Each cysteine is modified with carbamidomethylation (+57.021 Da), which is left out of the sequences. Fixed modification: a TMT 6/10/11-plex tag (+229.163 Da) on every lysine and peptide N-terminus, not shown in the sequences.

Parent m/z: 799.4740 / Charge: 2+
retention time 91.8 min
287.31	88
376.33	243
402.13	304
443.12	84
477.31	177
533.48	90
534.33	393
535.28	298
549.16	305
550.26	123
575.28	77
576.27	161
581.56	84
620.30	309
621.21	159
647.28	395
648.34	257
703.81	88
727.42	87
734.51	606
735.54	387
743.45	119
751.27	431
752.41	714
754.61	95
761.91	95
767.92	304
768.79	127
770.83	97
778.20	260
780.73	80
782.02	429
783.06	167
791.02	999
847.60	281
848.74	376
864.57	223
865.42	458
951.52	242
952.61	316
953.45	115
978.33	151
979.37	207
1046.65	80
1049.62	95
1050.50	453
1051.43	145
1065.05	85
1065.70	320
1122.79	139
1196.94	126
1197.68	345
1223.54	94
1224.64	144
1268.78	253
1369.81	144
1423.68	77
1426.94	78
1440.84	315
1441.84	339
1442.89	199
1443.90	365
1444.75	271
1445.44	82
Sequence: TAFAMLSLGTK, probability 0.99
Mods: only the fixed ones; Elemental formula: C67[13C]8H126N14[15N]2O19S; Calculated monoisotopic mass: 1596.9315 Da; Intensity explained: 30%; Bonds covered: 9 of 10; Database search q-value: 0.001; Protein match: Alpha-1-antitrypsin (SERPINA1, P01009); Residues: 83-93; Precursor neutral mass: 1596.933 Da; Termini: one end was not made by the enzyme; Stretches of unproven order: T1-A2
Peak annotations:
y1 376.33
b2 402.13
y2 477.31
y3 534.33
b3 549.16
b3 iso1 550.26
b4 620.30
b4 iso1 621.21
y4 647.28
y5 734.51
b5 751.27
y6 847.60
b6 864.57
b7 951.52
y7 978.33
b8-18 1046.65
y8 1049.62

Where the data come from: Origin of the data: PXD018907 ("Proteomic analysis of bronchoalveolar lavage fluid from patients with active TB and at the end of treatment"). Sample species: Homo sapiens. Sample conditions: material: bronchoalveolar lavage fluid supernatant; mixed groups: active TB pretreatment and end of treatment in one TMT set; extract: albumin and IgG depleted, C18 StageTip fractionated peptides; fraction: fraction 10. Digest: trypsin. The fragmentation method was CID, and the measurements were made on Orbitrap Fusion Lumos. Expect fragment mass errors of up to 0.5 m/z.